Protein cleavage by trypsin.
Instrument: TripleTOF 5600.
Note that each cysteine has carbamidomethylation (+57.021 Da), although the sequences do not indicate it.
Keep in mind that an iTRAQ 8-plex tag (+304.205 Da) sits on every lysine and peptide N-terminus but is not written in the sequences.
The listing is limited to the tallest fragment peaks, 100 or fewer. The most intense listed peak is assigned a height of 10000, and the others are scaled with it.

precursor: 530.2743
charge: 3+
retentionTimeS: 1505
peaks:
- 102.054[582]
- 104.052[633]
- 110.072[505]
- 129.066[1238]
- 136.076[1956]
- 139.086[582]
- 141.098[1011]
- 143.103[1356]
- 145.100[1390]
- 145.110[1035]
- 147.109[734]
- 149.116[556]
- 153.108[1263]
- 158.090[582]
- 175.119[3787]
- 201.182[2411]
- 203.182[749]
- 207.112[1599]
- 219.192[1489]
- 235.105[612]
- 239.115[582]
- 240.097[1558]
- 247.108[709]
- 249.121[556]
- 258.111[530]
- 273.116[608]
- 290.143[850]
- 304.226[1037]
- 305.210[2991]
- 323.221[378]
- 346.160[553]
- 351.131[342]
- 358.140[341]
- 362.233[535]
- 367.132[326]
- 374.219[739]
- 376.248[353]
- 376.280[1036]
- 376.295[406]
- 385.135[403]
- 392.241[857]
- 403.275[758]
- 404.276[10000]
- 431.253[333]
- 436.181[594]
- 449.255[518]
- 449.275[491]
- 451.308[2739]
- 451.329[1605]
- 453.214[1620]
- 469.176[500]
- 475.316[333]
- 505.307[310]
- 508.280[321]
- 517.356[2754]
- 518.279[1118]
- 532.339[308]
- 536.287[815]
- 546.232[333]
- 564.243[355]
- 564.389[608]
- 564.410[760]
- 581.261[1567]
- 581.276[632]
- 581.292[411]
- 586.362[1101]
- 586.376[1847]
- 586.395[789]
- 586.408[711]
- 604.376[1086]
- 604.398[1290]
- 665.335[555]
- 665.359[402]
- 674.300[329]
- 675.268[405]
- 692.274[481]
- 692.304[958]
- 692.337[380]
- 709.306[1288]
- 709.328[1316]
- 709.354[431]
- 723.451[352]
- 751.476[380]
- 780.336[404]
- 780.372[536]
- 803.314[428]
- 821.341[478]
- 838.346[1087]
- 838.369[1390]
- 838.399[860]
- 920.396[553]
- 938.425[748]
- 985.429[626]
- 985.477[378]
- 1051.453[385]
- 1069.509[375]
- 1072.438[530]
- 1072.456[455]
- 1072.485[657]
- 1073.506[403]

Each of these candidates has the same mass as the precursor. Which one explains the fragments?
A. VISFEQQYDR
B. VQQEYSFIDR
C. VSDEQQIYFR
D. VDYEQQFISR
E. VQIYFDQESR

Best fit: A

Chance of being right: 99%
Annotated peaks:
imm(E)	102.054
imm(Y)	136.076
y1-NH3	158.090
y1	175.119
y2-NH3	273.116
y2	290.143
intact tag	305.210
y5-H2O 2+	346.160
a1	376.280
b1	404.276
y3-NH3	436.181
y3	453.214
b2	517.356
y4-NH3	564.243
y4	581.261
b3-H2O	586.395
b3	604.398
y5-NH3	692.304
y5	709.328
b4	751.476
y6-NH3	821.341
y6	838.369
y7	985.429
y8	1072.456